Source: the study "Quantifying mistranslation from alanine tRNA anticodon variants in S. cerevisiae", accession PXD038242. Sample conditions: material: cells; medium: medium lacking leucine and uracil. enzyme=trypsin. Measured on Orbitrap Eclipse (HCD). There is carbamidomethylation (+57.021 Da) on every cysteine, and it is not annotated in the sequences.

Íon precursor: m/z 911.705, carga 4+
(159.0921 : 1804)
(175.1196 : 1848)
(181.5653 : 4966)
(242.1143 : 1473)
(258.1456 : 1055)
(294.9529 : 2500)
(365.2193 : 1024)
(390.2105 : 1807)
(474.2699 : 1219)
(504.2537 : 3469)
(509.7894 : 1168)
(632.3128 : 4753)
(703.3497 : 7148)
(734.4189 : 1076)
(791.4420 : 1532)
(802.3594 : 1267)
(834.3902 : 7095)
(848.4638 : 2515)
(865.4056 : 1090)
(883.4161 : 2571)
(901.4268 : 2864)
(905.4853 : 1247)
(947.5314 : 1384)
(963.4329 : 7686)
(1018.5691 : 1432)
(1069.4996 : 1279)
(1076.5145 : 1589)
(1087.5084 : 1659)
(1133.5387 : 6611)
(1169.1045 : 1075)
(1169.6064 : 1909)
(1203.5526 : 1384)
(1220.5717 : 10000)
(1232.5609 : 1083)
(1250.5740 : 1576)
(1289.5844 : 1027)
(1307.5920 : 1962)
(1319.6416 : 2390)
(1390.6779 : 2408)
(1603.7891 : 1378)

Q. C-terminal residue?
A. Arginine (R)

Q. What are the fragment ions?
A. y1 (175.1196), y3 (390.2105), y4 (504.2537), y5 (632.3128), y6 (703.3497), y7 (834.3902), y8 (963.4329), y9 (1076.5145), y10 (1133.5387), y11 (1220.5717), y12 (1319.6416), y13 (1390.6779), y16 (1603.7891), y23++ (1169.1045), b9 (802.3594), b10 (901.4268), b11 (1087.5084), b12 (1250.5740), b13 (1307.5920), y11-NH3 (1203.5526), b3-H2O (242.1143), b10-H2O (883.4161), b11-H2O (1069.4996), b12-H2O (1232.5609), b13-H2O (1289.5844), int AVS (258.1456), int PPK[Acetyl] (365.2193), immonium W (159.0921), y23++ 13C (1169.6064)

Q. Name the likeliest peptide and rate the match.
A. STATGPSEAVWYGPPK[Acetyl]AANLGGVAVSGLEMAQNSQR
Posterior probability: 99%

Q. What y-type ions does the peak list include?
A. y1, y3, y4, y5, y6, y7, y8, y9, y10, y11, y12, y13, y16 and y23.